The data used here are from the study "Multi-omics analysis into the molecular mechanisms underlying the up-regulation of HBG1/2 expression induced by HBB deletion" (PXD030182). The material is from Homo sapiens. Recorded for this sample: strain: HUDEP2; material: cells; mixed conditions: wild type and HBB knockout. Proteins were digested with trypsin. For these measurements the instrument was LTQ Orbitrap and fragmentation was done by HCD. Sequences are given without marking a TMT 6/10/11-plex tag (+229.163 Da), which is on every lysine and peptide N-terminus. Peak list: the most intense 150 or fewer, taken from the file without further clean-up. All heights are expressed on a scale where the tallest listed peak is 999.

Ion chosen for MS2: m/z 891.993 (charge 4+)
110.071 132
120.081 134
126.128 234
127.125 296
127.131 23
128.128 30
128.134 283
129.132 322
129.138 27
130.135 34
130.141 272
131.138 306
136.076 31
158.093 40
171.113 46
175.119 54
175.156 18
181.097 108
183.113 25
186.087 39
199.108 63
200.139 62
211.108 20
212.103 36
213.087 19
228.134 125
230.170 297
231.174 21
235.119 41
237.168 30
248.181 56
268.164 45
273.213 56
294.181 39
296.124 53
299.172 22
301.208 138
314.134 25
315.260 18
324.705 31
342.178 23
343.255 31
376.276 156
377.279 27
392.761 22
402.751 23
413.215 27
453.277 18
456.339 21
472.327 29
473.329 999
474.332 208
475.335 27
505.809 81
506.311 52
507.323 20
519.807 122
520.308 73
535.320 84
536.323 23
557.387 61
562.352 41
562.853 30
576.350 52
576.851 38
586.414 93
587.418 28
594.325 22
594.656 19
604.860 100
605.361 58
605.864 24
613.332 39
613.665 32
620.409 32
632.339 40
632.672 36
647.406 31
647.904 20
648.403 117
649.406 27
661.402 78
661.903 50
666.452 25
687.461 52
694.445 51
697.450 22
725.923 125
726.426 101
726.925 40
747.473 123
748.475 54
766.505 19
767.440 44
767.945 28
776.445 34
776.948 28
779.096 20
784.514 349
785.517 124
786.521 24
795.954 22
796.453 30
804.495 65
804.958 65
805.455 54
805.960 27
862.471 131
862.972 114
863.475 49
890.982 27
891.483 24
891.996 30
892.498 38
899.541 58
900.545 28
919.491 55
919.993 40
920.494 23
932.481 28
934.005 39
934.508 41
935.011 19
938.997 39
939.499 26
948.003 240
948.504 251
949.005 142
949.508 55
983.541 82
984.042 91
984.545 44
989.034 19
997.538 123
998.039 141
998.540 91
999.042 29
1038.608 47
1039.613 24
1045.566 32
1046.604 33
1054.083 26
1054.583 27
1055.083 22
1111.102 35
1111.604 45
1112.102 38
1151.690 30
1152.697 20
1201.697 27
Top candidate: APHLVGPHLGLETGN[+0.9840]GGGVINLNAFDPTLPK
How sure: confident, 98%
Bonds covered: 26 of 30
Residues the ladder does not order: P2-H3, P7-H8, L22-A24
Fragment assignments:
473.329  y2
784.514  y5
129.132  reporter ion
131.138  reporter ion
230.170  intact tag
127.125  reporter ion
128.134  reporter ion
130.141  reporter ion
948.504  b18++ iso1
948.003  b18++
126.128  reporter ion
474.332  y2 iso1
376.276  y1
949.005  b18++ iso2
998.039  b19++ iso1
301.208  b1
120.081  imm(F)
110.071  imm(H)
862.471  b15++
228.134  internal IN
725.923  b12++
785.517  y5 iso1
747.473  b5
997.538  b19++
519.807  b8++
648.403  b4
862.972  b15++ iso1
181.097  internal PT-H2O
726.426  b12++ iso1
604.860  b10++
586.414  y3
998.540  b19++ iso2
535.320  b3
661.402  b11++
520.308  b8++ iso1
804.495  b6
804.958  b14++
199.108  internal PT
200.139  internal IN-CO
605.361  b10++ iso1
899.541  y6
273.213  a1
919.491  b17++
949.508  b18++ iso3
805.455  b14++ iso1
748.475  b5 iso1
296.124  internal DPT-H2O
576.350  b9++
687.461  y4
661.903  b11++ iso1
863.475  b15++ iso2
1038.608  b8
171.113  internal LG
1111.604  b21++ iso1
268.164  b3++
767.440  b13-H2O++
235.119  internal PH
158.093  internal NA-CO
919.993  b17++ iso1
632.339  b18+++
726.925  b12++ iso2
186.087  internal NA
938.997  b18-H2O++
613.332  b17+++
576.851  b9++ iso1
1112.102  b21++ iso2
632.672  b18+++ iso1
1111.102  b21++
130.135  reporter ion
776.445  b13++
1046.604  y7
620.409  a4
1045.566  b20-NH3++
613.665  b17+++ iso1
324.705  b4++
237.168  y2++
796.453  b14-H2O++ iso1
1151.690  b9
128.128  reporter ion
891.996  parent++++
999.042  b19++ iso3
767.945  b13-H2O++ iso1
587.418  y3 iso1
776.948  b13++ iso1
900.545  y6 iso1
475.335  y2 iso2
1054.583  b20++ iso1
649.406  b4 iso1
377.279  y1 iso1
413.215  internal NLNA
805.960  b14++ iso2
129.138  reporter ion
1054.083  b20++
939.499  b18-H2O++ iso1
314.134  internal DPT
1039.613  b8 iso1
605.864  b10++ iso2
786.521  y5 iso2
920.494  b17++ iso2
402.751  b6++
127.131  reporter ion
342.178  internal NLN
536.323  b3 iso1
795.954  b14-H2O++
299.172  internal LNA
1055.083  b20++ iso2
594.325  b16+++
392.761  y5++
231.174  intact tag iso1
507.323  a3
1152.697  b9 iso1
766.505  y5-H2O
594.656  b16+++ iso1
213.087  internal DP